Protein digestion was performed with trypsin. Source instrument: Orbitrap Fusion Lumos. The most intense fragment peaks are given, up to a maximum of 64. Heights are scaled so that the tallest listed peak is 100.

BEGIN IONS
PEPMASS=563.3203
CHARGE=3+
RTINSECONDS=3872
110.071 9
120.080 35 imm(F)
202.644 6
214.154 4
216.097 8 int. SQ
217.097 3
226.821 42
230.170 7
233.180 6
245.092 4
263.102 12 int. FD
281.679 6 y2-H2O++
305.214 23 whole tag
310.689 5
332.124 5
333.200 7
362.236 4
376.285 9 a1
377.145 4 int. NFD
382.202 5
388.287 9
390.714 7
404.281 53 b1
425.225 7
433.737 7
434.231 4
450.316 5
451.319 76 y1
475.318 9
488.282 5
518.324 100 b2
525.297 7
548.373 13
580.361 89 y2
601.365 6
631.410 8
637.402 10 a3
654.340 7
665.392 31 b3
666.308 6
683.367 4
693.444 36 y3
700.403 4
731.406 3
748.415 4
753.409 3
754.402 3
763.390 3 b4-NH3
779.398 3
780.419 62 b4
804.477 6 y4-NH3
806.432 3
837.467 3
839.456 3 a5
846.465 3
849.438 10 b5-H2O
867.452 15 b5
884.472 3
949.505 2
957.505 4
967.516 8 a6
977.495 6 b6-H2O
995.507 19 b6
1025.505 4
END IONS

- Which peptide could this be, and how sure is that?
  [TMTpro]-VNFDSQLEK[TMTpro]
Est. probability: 99%
Probable co-eluting peptide: [TMTpro]-VAVGVNNQLELAR/3 at m/z 563.00, with 475.318: b2, 488.282: y4, 601.365: y5, 631.410: b4, 957.505: y8